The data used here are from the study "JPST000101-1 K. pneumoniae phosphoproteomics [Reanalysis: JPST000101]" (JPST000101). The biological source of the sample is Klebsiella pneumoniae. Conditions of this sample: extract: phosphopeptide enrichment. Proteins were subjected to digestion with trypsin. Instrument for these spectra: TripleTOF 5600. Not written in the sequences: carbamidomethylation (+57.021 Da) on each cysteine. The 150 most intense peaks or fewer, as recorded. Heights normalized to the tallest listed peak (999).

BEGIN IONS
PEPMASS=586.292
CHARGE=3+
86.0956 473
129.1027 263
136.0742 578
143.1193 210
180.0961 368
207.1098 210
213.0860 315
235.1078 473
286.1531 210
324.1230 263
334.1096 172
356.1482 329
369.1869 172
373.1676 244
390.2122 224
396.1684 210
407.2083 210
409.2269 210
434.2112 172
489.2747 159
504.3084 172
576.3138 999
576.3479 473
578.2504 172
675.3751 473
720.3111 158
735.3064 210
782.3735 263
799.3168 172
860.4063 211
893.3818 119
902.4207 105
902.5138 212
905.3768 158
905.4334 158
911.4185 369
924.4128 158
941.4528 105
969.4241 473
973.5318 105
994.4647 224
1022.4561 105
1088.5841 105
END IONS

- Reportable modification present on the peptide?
  Affirmative: oxidation on M4.

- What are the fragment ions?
  390.21: y3
489.27: y4
576.31: y5
675.38: y6
902.51: y8
973.53: y9
1088.58: y10
969.42: b9
286.15: y2-NH3
143.12: a2
86.10: immonium L/I

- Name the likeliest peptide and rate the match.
  AVVM[Oxidation]DHDANIVSVSQR
Match confidence: 0.99

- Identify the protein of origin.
  Glycerol kinase (glpK, A6TFR2), residues 19 to 34.